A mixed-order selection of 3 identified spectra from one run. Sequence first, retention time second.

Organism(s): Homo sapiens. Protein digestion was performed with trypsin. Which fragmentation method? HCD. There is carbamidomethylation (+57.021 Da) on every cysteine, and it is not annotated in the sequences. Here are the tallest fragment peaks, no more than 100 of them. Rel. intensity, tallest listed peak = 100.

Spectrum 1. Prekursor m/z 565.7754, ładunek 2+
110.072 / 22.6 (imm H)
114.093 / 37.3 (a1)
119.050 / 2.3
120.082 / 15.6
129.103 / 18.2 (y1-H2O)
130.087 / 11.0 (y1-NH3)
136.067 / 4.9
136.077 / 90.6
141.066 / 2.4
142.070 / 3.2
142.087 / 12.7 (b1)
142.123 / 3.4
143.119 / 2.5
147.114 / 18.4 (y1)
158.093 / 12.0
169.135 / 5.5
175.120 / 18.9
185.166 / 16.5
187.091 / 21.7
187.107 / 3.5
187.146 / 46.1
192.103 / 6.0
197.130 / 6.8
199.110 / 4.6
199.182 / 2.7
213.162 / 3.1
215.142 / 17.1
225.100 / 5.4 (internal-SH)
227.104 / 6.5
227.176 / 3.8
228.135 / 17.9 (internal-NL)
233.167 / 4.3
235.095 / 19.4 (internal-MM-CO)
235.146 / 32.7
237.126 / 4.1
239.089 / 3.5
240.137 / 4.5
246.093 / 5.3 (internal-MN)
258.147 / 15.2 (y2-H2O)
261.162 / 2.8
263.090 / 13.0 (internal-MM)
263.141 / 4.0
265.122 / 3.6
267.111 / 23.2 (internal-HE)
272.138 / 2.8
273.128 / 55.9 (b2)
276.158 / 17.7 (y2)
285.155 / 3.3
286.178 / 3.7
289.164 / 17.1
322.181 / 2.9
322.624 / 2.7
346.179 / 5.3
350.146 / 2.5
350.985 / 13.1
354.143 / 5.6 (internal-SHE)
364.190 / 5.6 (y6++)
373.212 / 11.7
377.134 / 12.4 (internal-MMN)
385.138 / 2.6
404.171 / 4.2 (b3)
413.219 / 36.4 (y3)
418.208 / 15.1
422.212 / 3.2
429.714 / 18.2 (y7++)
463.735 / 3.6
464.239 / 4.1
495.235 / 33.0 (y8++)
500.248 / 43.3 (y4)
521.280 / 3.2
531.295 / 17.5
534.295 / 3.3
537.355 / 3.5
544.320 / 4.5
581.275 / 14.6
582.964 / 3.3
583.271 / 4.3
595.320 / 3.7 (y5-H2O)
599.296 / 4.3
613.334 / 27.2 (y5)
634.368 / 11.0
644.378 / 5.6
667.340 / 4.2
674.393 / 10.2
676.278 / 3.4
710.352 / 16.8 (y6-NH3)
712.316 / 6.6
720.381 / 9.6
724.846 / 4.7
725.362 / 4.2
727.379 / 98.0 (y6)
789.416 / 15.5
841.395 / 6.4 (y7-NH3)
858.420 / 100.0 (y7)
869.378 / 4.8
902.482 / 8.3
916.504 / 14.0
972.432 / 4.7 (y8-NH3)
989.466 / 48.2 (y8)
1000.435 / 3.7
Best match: [+42.0106]-VMMNLSHEK 0.99
Recorded at 44.8 min

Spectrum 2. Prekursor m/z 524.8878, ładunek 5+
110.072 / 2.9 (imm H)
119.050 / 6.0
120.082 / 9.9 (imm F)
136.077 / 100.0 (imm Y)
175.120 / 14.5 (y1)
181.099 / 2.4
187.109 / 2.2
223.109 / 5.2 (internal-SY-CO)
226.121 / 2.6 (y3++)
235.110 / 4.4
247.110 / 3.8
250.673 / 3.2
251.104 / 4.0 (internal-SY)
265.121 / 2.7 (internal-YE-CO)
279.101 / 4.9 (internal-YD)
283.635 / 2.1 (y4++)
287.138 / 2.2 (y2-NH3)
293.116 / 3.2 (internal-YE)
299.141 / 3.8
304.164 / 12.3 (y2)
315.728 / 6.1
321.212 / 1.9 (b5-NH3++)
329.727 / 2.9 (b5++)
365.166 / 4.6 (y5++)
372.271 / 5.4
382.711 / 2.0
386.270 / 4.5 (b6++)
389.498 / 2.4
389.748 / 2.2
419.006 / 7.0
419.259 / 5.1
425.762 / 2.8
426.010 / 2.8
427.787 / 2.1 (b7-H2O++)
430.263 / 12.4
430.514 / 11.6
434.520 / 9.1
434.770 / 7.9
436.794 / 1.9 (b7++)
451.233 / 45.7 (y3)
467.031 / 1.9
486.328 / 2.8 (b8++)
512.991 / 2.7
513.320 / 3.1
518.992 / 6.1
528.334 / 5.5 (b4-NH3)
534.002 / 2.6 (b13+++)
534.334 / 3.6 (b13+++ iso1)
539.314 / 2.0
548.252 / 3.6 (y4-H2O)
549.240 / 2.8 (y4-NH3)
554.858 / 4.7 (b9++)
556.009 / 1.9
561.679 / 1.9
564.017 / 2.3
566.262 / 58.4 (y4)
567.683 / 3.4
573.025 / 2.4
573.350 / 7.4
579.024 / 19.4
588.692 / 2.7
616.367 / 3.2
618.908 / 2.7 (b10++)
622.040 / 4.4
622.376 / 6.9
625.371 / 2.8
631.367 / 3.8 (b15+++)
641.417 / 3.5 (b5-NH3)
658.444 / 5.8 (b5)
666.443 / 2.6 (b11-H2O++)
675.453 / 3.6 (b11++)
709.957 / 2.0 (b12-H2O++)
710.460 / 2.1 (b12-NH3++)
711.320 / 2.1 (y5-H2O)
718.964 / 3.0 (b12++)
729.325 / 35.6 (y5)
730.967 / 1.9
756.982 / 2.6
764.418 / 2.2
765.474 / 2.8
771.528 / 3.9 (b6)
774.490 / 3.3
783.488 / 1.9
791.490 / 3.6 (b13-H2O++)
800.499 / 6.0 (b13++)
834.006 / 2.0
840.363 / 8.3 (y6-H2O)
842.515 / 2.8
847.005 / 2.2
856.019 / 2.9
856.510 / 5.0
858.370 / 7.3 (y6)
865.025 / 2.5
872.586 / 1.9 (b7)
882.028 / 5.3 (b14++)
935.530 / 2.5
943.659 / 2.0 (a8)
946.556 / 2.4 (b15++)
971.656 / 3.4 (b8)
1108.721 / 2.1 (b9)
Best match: KRLFLLTVHKLSYYEYDFER 0.99
Recorded at 51.7 min

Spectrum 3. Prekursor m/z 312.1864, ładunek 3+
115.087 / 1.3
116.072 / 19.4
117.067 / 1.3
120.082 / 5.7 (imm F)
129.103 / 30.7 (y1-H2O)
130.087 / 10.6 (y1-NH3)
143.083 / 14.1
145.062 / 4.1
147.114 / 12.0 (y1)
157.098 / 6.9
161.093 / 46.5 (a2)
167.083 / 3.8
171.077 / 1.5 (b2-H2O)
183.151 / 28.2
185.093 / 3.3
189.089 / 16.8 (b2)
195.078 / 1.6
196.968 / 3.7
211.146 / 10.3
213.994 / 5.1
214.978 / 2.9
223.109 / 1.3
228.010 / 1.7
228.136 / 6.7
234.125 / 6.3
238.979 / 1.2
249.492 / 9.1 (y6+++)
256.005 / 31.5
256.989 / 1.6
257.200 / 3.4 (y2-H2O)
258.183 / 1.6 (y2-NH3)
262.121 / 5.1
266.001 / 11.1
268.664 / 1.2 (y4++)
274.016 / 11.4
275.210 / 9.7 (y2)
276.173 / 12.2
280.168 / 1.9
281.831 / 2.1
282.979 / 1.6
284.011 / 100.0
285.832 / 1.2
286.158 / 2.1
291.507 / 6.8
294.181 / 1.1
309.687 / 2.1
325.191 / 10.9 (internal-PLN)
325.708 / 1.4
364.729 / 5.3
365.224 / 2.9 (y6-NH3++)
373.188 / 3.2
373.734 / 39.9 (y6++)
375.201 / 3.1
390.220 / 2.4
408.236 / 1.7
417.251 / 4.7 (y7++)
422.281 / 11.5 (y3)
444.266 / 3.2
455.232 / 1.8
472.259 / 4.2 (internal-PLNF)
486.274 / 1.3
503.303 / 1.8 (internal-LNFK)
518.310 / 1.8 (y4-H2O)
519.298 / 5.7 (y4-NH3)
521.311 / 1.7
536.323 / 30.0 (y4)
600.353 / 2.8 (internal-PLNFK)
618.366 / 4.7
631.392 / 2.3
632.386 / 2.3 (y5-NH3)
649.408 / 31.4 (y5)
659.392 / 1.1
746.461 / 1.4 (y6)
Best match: TSPLNFKK 0.99
Recorded at 28.6 min